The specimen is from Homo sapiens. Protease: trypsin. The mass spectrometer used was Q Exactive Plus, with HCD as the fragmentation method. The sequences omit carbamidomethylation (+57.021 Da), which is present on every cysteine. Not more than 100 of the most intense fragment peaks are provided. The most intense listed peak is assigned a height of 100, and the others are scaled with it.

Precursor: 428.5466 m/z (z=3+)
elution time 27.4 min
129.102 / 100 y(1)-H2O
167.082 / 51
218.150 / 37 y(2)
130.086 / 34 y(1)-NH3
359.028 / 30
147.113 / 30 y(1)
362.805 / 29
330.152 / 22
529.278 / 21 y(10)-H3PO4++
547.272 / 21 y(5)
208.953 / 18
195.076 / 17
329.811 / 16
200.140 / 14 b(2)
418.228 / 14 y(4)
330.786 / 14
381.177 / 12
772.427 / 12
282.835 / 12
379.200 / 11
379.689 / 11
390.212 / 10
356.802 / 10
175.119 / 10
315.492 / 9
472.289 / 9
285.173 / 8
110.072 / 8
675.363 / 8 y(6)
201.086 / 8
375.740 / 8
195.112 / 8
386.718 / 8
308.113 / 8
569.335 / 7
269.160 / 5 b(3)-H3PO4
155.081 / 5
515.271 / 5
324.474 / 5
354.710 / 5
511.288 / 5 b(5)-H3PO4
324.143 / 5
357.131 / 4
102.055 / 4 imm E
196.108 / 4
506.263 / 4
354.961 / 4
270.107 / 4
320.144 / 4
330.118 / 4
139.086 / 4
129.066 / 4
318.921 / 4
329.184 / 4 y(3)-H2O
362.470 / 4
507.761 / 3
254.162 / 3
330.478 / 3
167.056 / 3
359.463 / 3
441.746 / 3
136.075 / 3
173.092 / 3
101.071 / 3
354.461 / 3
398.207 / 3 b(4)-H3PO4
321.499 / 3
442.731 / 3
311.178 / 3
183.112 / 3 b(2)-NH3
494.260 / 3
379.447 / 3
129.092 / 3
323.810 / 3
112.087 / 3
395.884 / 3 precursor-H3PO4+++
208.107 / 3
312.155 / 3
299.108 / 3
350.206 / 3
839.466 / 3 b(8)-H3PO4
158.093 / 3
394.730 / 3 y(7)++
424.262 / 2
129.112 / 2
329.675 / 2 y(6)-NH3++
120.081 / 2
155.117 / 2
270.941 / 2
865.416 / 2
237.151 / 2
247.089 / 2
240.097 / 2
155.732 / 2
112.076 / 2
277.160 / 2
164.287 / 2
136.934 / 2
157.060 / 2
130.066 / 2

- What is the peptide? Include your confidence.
  KAS[Phospho]EIKEAEAK [high, 99%]

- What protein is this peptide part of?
  NF-X1-type zinc finger protein NFXL1 (NFXL1, Q6ZNB6), residues 833 to 843.

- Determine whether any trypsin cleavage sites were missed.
  The number of missed sites is 2: after K1 and K6.

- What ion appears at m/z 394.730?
  The peak at m/z 394.730 is assigned to y(7)++, which represents the last 7 residues (IKEAEAK), charge 2+.

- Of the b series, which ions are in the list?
  b2.